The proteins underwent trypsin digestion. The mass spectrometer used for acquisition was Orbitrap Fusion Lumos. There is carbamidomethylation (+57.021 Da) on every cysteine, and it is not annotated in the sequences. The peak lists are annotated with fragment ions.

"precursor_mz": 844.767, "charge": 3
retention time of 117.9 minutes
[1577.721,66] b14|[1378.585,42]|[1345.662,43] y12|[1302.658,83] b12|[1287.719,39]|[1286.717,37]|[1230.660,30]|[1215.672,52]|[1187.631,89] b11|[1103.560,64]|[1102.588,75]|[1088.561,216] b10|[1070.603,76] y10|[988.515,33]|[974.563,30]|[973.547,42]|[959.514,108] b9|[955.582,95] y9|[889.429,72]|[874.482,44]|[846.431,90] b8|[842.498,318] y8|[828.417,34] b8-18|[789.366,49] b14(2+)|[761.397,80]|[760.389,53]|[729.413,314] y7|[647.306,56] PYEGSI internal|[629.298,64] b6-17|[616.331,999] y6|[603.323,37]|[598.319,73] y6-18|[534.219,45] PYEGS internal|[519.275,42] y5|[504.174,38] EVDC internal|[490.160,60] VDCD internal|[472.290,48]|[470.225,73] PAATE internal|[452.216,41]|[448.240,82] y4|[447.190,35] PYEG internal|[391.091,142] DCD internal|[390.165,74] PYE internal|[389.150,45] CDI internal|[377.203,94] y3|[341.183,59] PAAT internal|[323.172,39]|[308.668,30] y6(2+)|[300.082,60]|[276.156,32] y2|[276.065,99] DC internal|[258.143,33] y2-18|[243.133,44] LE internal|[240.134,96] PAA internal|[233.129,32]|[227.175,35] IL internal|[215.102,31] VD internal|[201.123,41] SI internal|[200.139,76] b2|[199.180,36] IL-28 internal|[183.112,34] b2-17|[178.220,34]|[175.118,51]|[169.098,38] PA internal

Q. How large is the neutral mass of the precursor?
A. 2531.279 Da, which is the difference m/z − 1.00728 multiplied by 3.

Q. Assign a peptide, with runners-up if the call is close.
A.
  AKPYEGSILEVDCDILIPAATEK, probability 99%

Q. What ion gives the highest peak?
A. m/z 616.331 is due to y6, that is, the last 6 residues (PAATEK), charge 1+.

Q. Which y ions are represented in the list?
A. y2, y3, y4, y5, y6, y7, y8, y9, y10 and y12.

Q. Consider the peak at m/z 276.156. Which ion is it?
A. m/z 276.156 is assigned as y2, that is, the last 2 residues (EK), charge 1+.